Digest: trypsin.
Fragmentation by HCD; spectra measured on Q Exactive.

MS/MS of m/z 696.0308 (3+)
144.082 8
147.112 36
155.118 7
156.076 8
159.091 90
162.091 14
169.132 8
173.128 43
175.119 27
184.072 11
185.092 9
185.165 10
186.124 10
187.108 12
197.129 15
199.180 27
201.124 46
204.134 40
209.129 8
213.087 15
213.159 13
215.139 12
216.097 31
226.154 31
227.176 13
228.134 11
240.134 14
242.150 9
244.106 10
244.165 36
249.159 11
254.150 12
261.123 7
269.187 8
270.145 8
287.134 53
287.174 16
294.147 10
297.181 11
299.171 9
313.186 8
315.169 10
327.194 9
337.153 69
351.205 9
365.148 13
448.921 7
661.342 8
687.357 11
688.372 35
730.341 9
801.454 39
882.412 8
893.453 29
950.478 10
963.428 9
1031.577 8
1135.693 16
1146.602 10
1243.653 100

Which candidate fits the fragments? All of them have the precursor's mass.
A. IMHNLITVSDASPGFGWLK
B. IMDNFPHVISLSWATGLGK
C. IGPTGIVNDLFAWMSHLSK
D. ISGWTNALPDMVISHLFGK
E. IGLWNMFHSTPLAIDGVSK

Final answer: D, ISGWTNALPDMVISHLFGK. Matching the b and y ions to the spectrum gives 1 for A, 2 for B, 1 for C, 10 for D and 1 for E.

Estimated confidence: confident
Ion assignments: 147.112 (y1+), 159.091 (imm W), 173.128 (a2+), 185.092 (internal PD-CO), 185.165 (internal VI-CO), 186.124 (y2-H2O+), 187.108 (y2-NH3+), 201.124 (b2+), 204.134 (y2+), 213.087 (internal PD), 213.159 (internal VI), 216.097 (internal TN), 240.134 (b3-H2O+), 244.106 (internal GW), 287.134 (internal TNA), 299.171 (internal NAL), 351.205 (y3+), 688.372 (y6+), 730.341 (b7+), 801.454 (y7+), 1031.577 (y9+), 1146.602 (y10+), 1243.653 (y11+)